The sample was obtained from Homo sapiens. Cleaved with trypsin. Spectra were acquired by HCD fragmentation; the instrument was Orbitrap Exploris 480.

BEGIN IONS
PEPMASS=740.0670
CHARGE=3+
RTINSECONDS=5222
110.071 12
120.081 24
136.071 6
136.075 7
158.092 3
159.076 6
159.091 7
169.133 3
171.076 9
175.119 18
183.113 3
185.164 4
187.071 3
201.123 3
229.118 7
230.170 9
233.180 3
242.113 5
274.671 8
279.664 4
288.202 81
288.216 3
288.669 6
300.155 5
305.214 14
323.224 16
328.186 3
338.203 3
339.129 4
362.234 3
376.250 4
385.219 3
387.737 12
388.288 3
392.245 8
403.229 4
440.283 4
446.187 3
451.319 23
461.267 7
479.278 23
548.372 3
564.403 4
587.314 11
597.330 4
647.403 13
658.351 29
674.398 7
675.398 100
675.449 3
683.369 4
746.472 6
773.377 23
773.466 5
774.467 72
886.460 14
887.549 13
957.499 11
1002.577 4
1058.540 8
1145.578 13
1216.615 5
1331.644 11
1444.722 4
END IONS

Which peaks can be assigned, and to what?
175.12 y1 +R
288.20 y2 +L
403.23 y3 +N(+0.98)
587.31 y5 +PS
658.35 y6 +A
773.38 y7 +D
886.46 y8 +I
957.50 y9 +A
1058.54 y10 +T
1145.58 y11 +S
1216.62 y12 +A
1331.64 y13 +D
1444.72 y14 +I
392.25 b1 +(+304.21)-S
479.28 b2 +S
675.40 b4 +PV
774.47 b5 +V
887.55 b6 +I
1002.58 b7 +D
158.09 y1-NH3
385.22 y3-H2O
461.27 b2-H2O
647.40 a4
746.47 a5
159.08 internal-AS
187.07 internal-DA
201.12 internal-ID-CO
229.12 internal-ID
300.16 internal-IDA
328.19 internal-VID
305.21 tag ion

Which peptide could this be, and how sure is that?
(+304.21)-SSPVVIDASTAIDAPSN(+0.98)LR [99%]

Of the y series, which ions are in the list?
y1, y2, y3, y5, y6, y7, y8, y9, y10, y11, y12, y13 and y14.